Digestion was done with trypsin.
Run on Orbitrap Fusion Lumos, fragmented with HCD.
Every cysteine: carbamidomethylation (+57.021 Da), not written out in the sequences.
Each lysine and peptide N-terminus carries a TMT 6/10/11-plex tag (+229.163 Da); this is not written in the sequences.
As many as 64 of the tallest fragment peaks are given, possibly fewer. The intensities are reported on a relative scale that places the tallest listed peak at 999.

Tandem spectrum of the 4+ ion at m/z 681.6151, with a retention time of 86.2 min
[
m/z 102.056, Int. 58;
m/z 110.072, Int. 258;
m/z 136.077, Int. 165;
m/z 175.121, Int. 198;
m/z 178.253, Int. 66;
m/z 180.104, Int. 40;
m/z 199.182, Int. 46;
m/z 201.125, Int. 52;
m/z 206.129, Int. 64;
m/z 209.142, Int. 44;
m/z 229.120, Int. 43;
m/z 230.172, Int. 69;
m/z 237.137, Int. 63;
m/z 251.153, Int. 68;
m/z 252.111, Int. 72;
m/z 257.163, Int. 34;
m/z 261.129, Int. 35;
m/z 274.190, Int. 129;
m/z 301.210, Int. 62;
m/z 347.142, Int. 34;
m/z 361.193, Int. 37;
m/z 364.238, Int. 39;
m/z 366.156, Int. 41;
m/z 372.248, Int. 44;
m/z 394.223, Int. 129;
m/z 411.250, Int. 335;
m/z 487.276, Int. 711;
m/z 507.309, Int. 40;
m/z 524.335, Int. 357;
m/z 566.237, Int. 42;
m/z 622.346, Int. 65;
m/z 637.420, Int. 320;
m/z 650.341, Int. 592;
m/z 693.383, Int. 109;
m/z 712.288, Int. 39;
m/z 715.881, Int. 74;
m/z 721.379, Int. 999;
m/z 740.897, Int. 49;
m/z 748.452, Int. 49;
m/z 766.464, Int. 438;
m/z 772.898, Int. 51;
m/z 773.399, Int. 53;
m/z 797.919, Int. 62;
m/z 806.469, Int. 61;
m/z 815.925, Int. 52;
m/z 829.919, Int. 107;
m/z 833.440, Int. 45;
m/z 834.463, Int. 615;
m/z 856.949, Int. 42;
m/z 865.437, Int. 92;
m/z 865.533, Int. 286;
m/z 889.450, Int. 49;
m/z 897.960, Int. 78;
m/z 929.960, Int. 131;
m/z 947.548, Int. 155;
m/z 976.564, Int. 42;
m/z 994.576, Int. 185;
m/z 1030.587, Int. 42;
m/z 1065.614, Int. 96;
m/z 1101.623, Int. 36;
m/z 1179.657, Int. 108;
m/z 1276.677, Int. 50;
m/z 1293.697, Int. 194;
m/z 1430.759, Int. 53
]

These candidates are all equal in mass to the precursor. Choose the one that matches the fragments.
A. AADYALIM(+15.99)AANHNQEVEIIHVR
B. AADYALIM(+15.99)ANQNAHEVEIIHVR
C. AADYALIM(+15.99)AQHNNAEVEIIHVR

AADYALIM(+15.99)AQHNNAEVEIIHVR, option C.

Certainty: confident
Labelled peaks:
102.056 immonium E
110.072 immonium H
136.077 immonium Y
175.121 y1
201.125 internal-EV-CO
206.129 y3++
209.142 internal-HV-CO
229.120 internal-EV
230.172 cleaved tag
237.137 internal-HV
251.153 internal-IH
252.111 internal-HN
257.163 y2-NH3
261.129 internal-IM(+15.99)
274.190 y2
301.210 b1
347.142 internal-M(+15.99)AQ
364.238 internal-IIH
366.156 internal-HNN
372.248 b2
394.223 y3-NH3
411.250 y3
487.276 b3
507.309 y4-NH3
524.335 y4
622.346 a4
637.420 y5
650.341 b4
693.383 a5
715.881 b11++
721.379 b5
748.452 y6-H2O
766.464 y6
772.898 b12++
773.399 b12++ isotope
806.469 a6
829.919 b13++
834.463 b6
865.437 b14++
865.533 y7
929.960 b15++
947.548 b7
976.564 y8-H2O
994.576 y8
1030.587 b8-CH4SO
1065.614 y9
1101.623 b9-CH4SO
1179.657 y10
1276.677 y11-NH3
1430.759 y12